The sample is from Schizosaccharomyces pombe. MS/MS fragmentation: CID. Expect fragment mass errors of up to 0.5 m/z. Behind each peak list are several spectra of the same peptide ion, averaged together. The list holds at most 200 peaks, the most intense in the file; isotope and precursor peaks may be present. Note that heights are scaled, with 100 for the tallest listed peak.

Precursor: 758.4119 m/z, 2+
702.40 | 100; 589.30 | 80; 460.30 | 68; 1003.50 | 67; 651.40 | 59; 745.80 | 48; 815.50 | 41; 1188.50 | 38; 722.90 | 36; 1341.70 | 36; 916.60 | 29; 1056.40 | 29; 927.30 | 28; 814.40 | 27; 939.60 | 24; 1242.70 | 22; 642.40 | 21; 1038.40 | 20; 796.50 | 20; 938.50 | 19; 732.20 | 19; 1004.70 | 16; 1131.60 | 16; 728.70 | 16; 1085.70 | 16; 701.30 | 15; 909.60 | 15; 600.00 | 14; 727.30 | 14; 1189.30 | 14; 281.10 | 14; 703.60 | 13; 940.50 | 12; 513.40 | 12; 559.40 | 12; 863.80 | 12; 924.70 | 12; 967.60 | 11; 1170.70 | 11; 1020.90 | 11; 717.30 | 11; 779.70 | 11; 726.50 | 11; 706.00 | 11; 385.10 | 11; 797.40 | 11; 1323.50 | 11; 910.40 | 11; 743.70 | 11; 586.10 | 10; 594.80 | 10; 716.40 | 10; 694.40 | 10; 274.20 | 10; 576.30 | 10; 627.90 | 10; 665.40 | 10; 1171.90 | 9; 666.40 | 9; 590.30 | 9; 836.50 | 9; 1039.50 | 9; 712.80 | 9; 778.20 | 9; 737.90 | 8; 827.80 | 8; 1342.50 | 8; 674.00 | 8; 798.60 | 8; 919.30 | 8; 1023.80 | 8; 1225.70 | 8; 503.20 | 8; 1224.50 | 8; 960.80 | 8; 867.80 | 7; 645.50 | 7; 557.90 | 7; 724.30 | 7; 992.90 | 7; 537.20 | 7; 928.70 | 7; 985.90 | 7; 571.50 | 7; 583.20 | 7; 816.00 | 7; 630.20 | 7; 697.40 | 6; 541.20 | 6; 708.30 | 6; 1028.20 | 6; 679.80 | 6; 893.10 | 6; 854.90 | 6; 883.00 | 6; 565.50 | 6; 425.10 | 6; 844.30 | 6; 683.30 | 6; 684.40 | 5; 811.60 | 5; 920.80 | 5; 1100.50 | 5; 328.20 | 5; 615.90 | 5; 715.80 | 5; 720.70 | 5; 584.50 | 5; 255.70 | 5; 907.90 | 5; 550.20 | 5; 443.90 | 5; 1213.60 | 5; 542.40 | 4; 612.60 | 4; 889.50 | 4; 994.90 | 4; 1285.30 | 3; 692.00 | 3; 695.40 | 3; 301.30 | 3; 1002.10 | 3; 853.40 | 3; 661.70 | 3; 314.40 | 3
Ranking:
1) DVLGQSTILEWVR 0.99
Chemical formula: C68H110N18O21; Theoretical neutral mass: 1514.8093 Da; Explained intensity: 45%; Order not fixed by the main ion series: D1-V2
Annotated peaks: 274.20 [y2]; 328.20 [b3]; 385.10 [b4]; 460.30 [y3]; 513.40 [b5]; 583.20 [b6-17]; 589.30 [y4]; 590.30 [y4 iso1]; 594.80 [y10^2+]; 651.40 [y11^2+]; 683.30 [b7-18]; 701.30 [b7]; 702.40 [y5]; 703.60 [y5 iso1]; 796.50 [b8-18]; 814.40 [b8]; 815.50 [y6]; 916.60 [y7]; 1003.50 [y8]; 1056.40 [b10]; 1131.60 [y9]; 1188.50 [y10]; 1189.30 [y10 iso1]; 1225.70 [b11-17]; 1242.70 [b11]; 1341.70 [b12]; 1342.50 [b12 iso1]